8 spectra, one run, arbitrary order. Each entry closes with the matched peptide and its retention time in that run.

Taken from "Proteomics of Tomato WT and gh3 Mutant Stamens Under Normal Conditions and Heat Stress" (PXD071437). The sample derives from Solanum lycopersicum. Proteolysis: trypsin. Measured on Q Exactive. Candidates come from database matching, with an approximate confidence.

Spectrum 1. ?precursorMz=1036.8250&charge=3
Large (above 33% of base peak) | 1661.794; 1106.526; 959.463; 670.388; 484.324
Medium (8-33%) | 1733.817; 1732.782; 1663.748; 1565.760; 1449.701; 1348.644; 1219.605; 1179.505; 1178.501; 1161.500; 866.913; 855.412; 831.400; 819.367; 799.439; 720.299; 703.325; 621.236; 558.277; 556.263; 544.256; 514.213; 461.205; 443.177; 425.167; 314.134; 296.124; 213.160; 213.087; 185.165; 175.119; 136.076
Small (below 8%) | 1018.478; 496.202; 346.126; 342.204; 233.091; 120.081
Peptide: VIETDPAEYC[Carbamidomethyl]VVAPDTEIFC[Carbamidomethyl]EGEPVIR, probability 0.99
Annotated peaks: 175.119 -> y1, 484.324 -> y4, 670.388 -> y6, 799.439 -> y7, 959.463 -> y8, 1106.526 -> y9, 1219.605 -> y10, 1348.644 -> y11, 1449.701 -> y12, 1661.794 -> y14, 831.400 -> y14²⁺, 866.913 -> y15²⁺, 213.160 -> b2, 342.204 -> b3, 558.277 -> b5, 855.412 -> b8, 1018.478 -> b9, 1178.501 -> b10, 185.165 -> a2, 213.087 -> internal-DP, 296.124 -> internal-TDP-H2O, 314.134 -> internal-TDP, 346.126 -> internal-ETD, 443.177 -> internal-ETDP, 461.205 -> internal-PAEY, 556.263 -> internal-PDTEI, 621.236 -> internal-PAEYC[Carbamidomethyl], 720.299 -> internal-PAEYC[Carbamidomethyl]V, 120.081 -> immonium F, 136.076 -> immonium Y
Elution time: 90.1 minutes

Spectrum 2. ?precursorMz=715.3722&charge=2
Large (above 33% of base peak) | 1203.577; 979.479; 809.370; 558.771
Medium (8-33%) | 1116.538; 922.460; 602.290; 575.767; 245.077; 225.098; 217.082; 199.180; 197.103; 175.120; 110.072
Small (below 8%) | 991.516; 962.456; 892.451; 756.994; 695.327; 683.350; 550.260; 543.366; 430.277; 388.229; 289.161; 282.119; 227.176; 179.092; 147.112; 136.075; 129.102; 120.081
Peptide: IISHGINC[Carbamidomethyl]FVNR, probability 0.99
Annotated peaks: 175.120 -> y1, 289.161 -> y2, 388.229 -> y3, 695.327 -> y5, 809.370 -> y6, 922.460 -> y7, 979.479 -> y8, 1116.538 -> y9, 558.771 -> y9²⁺, 1203.577 -> y10, 602.290 -> y10²⁺, 227.176 -> b2, 962.456 -> y8-NH3, 550.260 -> y9-NH3²⁺, 199.180 -> a2, 197.103 -> internal-SH-CO, 225.098 -> internal-SH, 282.119 -> internal-SHG, 110.072 -> immonium H, 120.081 -> immonium F
Elution time: 50.0 minutes

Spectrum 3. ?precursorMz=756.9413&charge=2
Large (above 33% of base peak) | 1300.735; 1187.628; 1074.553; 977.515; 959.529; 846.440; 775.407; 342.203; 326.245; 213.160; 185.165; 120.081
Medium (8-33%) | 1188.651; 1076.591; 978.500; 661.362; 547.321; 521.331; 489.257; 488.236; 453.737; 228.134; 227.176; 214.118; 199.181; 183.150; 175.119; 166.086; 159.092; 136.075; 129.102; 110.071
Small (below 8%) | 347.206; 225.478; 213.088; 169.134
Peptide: LVLLDLANNSITAR, probability 0.99
Annotated peaks: 175.119 -> y1, 347.206 -> y3, 547.321 -> y5, 661.362 -> y6, 775.407 -> y7, 846.440 -> y8, 959.529 -> y9, 1074.553 -> y10, 1300.735 -> y12, 213.160 -> b2, 326.245 -> b3, 185.165 -> a2, 199.181 -> internal-LL-CO, 227.176 -> internal-LL, 342.203 -> internal-LLD
Elution time: 87.0 minutes

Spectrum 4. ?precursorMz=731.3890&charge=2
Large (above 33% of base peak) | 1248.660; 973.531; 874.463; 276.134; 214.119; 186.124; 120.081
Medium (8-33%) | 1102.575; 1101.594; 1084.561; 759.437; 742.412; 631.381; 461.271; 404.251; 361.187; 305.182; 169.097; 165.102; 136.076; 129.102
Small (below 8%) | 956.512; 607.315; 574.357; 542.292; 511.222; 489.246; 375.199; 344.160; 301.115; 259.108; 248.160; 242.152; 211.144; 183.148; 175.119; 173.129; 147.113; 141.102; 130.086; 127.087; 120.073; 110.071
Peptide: NVFQVDQGLGVGTK, probability 0.99
Annotated peaks: 147.113 -> y1, 248.160 -> y2, 305.182 -> y3, 404.251 -> y4, 461.271 -> y5, 574.357 -> y6, 631.381 -> y7, 759.437 -> y8, 874.463 -> y9, 973.531 -> y10, 1101.594 -> y11, 1248.660 -> y12, 214.119 -> b2, 361.187 -> b3, 489.246 -> b4, 129.102 -> y1-H2O, 130.086 -> y1-NH3, 742.412 -> y8-NH3, 956.512 -> y10-NH3, 1084.561 -> y11-NH3, 542.292 -> y11-H2O²⁺, 344.160 -> b3-NH3, 186.124 -> a2, 276.134 -> internal-FQ, 301.115 -> internal-DQG, 120.081 -> immonium F
Elution time: 64.8 minutes

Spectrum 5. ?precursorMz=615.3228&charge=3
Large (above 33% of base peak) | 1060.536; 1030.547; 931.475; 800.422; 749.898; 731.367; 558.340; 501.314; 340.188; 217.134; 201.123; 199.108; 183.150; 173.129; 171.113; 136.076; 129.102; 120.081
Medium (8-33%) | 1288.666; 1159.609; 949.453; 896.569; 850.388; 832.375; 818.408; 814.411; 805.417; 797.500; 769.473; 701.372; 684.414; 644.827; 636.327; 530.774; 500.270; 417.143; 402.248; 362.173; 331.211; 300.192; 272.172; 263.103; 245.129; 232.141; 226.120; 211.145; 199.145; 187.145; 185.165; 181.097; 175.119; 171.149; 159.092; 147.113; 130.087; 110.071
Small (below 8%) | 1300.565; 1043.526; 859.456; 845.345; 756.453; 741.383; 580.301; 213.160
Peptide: FPTPLEVSNKDDVAVGR, probability 0.99
Annotated peaks: 175.119 -> y1, 232.141 -> y2, 331.211 -> y3, 402.248 -> y4, 501.314 -> y5, 731.367 -> y7, 1060.536 -> y10, 530.774 -> y10²⁺, 1159.609 -> y11, 644.827 -> y12²⁺, 701.372 -> y13²⁺, 749.898 -> y14²⁺, 500.270 -> y14³⁺, 800.422 -> y15²⁺, 245.129 -> b2, 741.383 -> y14-NH3²⁺, 217.134 -> a2, 171.113 -> internal-VA, 181.097 -> internal-PT-H2O, 183.150 -> internal-PL-CO, 199.108 -> internal-PT, 211.145 -> internal-PL, 340.188 -> internal-PLE, 120.081 -> immonium F
Elution time: 62.6 minutes

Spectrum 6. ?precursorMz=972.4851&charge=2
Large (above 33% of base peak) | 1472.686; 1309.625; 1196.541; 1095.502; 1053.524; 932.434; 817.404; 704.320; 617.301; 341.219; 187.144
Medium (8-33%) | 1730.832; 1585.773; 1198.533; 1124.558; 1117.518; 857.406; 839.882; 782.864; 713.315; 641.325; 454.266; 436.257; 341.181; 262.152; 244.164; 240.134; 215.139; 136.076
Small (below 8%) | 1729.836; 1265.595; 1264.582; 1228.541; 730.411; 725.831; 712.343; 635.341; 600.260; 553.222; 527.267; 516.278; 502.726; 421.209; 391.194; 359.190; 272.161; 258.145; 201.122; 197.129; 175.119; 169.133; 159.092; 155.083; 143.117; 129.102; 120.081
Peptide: TLGSLYLTYDISPEESR, probability 0.99
Annotated peaks: 175.119 -> y1, 262.152 -> y2, 391.194 -> y3, 704.320 -> y6, 817.404 -> y7, 932.434 -> y8, 1095.502 -> y9, 1196.541 -> y10, 1309.625 -> y11, 1472.686 -> y12, 1585.773 -> y13, 1729.836 -> y15, 215.139 -> b2, 272.161 -> b3, 359.190 -> b4, 635.341 -> b6, 600.260 -> y5-NH3, 197.129 -> b2-H2O, 341.181 -> b4-H2O, 454.266 -> b5-H2O, 730.411 -> b7-H2O, 187.144 -> a2, 244.164 -> a3, 201.122 -> internal-SL, 240.134 -> internal-LGS-H2O, 258.145 -> internal-LGS, 421.209 -> internal-GSLY, 136.076 -> immonium Y
Elution time: 80.7 minutes

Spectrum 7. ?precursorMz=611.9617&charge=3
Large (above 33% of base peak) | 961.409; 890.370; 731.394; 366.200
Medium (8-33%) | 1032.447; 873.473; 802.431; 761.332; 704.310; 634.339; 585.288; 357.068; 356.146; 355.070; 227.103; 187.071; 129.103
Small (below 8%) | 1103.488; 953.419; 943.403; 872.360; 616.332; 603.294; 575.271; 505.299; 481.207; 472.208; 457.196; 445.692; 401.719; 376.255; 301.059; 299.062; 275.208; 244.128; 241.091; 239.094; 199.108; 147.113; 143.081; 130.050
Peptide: KDTTEEGEAAAPEETKK, probability 0.99
Annotated peaks: 147.113 -> y1, 275.208 -> y2, 376.255 -> y3, 505.299 -> y4, 634.339 -> y5, 731.394 -> y6, 366.200 -> y6²⁺, 802.431 -> y7, 401.719 -> y7²⁺, 873.473 -> y8, 244.128 -> b2, 575.271 -> b5, 704.310 -> b6, 761.332 -> b7, 890.370 -> b8, 445.692 -> b8²⁺, 961.409 -> b9, 481.207 -> b9²⁺, 1032.447 -> b10, 1103.488 -> b11, 129.103 -> y1-H2O, 616.332 -> y5-H2O, 227.103 -> b2-NH3, 872.360 -> b8-H2O, 943.403 -> b9-H2O, 472.208 -> b9-H2O²⁺, 143.081 -> internal-AA, 187.071 -> internal-EG, 356.146 -> internal-PEE, 457.196 -> internal-PEET, 585.288 -> internal-PEETK
Elution time: 20.4 minutes

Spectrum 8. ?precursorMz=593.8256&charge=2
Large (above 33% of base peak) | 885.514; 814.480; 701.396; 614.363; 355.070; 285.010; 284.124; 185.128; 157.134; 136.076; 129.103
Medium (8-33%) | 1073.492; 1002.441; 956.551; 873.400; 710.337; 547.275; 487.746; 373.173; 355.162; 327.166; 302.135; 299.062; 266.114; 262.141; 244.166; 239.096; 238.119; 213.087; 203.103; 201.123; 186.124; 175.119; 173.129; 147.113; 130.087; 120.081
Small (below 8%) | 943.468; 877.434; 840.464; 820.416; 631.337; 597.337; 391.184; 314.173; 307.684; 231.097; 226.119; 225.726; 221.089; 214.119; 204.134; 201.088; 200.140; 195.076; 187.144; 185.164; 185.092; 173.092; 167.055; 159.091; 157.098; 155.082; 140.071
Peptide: ETAALSPTLQR, probability 0.99
Annotated peaks: 175.119 -> y1, 614.363 -> y5, 307.684 -> y5²⁺, 701.396 -> y6, 814.480 -> y7, 885.514 -> y8, 956.551 -> y9, 231.097 -> b2, 302.135 -> b3, 373.173 -> b4, 597.337 -> y5-NH3, 213.087 -> b2-H2O, 284.124 -> b3-H2O, 355.162 -> b4-H2O, 203.103 -> a2
Likely interfering peptide: LAEYYGVEDK (2+, m/z 593.79): 147.113 -> y1, 185.128 -> b2, 262.141 -> y2, 314.173 -> b3, 391.184 -> y3, 547.275 -> y5, 710.337 -> y6, 873.400 -> y7, 1002.441 -> y8
Elution time: 44.2 minutes